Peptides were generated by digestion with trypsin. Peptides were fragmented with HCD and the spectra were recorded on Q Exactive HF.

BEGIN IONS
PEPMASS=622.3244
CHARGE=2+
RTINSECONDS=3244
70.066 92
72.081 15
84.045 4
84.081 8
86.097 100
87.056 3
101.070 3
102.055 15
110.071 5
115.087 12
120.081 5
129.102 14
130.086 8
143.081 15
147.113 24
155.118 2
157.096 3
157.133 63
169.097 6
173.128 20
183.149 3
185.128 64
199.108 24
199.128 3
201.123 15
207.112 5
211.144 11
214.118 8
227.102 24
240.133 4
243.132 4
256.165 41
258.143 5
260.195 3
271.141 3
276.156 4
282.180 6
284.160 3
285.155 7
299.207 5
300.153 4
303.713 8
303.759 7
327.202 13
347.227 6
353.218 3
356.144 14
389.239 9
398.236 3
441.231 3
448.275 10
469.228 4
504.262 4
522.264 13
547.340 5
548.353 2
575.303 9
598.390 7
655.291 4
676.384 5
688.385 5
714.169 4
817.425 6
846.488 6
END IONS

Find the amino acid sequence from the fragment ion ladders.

From precursor m/z 622.3244 and charge 2+, the neutral mass comes to 1242.634 Da.

Series: y; read from: C-terminus; start: water plus a proton (19.018):
y1 147.113: +128.095 = K
y2 276.156: +129.043 = E
y3 389.239: +113.083 = L/I
y4 504.262: +115.023 = D
y5 575.303: +71.041 = A
y6 688.385: +113.082 = L/I
y7 817.425: +129.040 = E
From: last y ion; to: whole peptide (MH+); difference: 426.22 = a gap, not read here

What the steps support is [426.22]ELADLEK; they leave the rest open. I and L are not distinguished.

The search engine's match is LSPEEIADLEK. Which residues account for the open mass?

LSPE accounts for the 426.22 gap (calc. 426.211).
Calculated mass 1242.634 Da; observed 1242.634 Da.

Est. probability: 0.99
What each peak is: {"Imm-P": 70.066, "Imm-E-H2O": 84.045, "Imm-K-NH3": 84.081, "Imm-L/I": 86.097, "Imm-E": 102.055, "y1-H2O": 129.102, "y1-NH3": 130.086, "y1": 147.113, "a2": 173.128, "b2": 201.123, "y2-H2O": 258.143, "y2": 276.156, "int(IAD)": 300.153, "int(PEE)": 356.144, "y3": 389.239, "int(PEEI)": 469.228, "y4": 504.262, "y9++": 522.264, "y5": 575.303, "int(PEEIAD)": 655.291, "y6": 688.385, "y7": 817.425}